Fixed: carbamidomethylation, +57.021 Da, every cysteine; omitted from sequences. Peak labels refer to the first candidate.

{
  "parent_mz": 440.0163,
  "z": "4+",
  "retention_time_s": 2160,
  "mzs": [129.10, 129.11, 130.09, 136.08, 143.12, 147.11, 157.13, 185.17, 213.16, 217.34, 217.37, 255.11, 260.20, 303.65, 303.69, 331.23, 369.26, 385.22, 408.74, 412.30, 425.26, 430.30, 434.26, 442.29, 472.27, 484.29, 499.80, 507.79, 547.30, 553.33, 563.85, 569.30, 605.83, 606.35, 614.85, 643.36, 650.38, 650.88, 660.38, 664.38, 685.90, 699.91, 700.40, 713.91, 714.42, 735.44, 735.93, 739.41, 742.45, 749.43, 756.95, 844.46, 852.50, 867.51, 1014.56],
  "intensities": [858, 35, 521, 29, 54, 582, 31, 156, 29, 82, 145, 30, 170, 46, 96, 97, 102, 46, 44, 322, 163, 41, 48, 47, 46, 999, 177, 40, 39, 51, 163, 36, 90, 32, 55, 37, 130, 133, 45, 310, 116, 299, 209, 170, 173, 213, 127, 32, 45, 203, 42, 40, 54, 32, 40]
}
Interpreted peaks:
- 129.10: y1-H2O
- 130.09: y1-NH3
- 147.11: y1
- 185.17: a2
- 213.16: b2
- 260.20: y2
- 331.23: y3
- 369.26: b3
- 385.22: int IRD
- 425.26: y11³⁺
- 430.30: y4
- 442.29: y8²⁺
- 484.29: b4
- 499.80: y9²⁺
- 547.30: int RDFK
- 553.33: y14³⁺
- 563.85: y10²⁺
- 605.83: b10-H2O²⁺
- 614.85: b10²⁺
- 664.38: b11²⁺
- 685.90: y12-H2O²⁺
- 713.91: b12²⁺
- 714.42: b12²⁺ isotope
- 749.43: b13²⁺
Assignment: VIRDFKDRPTVVALK (firm)
Matched intensity: 67%
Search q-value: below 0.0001
Protein match: Bifunctional purine biosynthesis protein PurH (purH, Q8DWK8)
Location: 260-274
Protein's organism: Streptococcus mutans
Measured neutral mass: 1756.036 Da
Stretches of unproven order: R8-T10

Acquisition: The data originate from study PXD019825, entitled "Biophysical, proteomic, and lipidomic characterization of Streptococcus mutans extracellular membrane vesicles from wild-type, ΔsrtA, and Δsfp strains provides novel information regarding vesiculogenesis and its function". Sample organism: Streptococcus mutans serotype C. Experimental condition: material: cytoplasmic membrane; medium: Terleckyj defined medium; genotype: wild type. Digested with trypsin. Measurements were performed with Q Exactive HF as the instrument.